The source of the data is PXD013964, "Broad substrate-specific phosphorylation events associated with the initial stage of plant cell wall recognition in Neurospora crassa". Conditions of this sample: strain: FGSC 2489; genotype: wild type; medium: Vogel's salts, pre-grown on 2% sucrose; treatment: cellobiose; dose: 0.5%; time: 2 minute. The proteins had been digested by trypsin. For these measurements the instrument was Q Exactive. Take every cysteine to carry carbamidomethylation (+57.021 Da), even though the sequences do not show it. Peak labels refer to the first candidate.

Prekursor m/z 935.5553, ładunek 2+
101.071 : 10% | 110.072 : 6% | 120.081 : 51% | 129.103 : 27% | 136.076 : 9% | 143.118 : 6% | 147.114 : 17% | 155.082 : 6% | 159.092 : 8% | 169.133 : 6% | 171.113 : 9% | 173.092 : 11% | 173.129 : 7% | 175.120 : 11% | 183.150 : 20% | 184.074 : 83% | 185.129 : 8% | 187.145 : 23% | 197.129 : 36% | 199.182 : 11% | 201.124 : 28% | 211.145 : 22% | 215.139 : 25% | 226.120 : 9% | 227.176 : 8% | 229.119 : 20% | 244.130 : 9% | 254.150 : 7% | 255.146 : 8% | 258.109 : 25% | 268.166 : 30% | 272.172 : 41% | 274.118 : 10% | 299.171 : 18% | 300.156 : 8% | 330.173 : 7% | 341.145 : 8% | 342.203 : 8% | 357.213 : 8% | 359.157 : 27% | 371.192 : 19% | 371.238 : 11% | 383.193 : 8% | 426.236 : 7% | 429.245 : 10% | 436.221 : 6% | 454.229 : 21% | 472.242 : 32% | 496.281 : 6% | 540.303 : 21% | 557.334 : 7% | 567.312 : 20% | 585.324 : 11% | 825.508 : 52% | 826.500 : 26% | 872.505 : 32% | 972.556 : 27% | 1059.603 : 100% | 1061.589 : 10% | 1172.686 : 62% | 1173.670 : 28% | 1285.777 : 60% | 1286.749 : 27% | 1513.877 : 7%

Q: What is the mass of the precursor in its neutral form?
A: Using (m/z − 1.00728) × 2, the mass is 1869.096 Da.

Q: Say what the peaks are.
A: y1 +R 175.120 | y2 +P 272.172 | y3 +V 371.238 | y7 825.508 | y8 +F 972.556 | y9 +S 1059.603 | y10 +I 1172.686 | y11 +L 1285.777 | y13 +DI 1513.877 | b2 +LT 215.139 | b4 +AA 357.213 | b5 +D 472.242 | b6 +I 585.324 | y2-NH3 255.146 | b2-H2O 197.129 | b3-H2O 268.166 | b5-H2O 454.229 | b6-H2O 567.312 | a2 187.145 | internal-TA-H2O 155.082 | internal-TA 173.092 | internal-IS-CO 173.129 | internal-PL-CO 183.150 | internal-IL-CO 199.182 | internal-IS 201.124 | internal-PL 211.145 | internal-TAA-H2O 226.120 | internal-IL 227.176 | internal-DI 229.119 | internal-TAA 244.130 | internal-AAD 258.109 | internal-ADI 300.156 | internal-DIL 342.203 | internal-TAAD 359.157 | internal-AADI 371.192 | Imm-F 120.081

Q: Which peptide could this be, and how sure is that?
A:
1) LTAADILISFPLLMVPR, probability 90%

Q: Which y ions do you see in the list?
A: y1, y2, y3, y7, y8, y9, y10, y11 and y13.

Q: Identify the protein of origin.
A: Glutathione S-transferase (NCU05706, Q7SBN2), residues 199 to 215.

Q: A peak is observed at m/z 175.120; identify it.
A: The peak at m/z 175.120 belongs to y1, i.e. the last residue (R), charge 1+.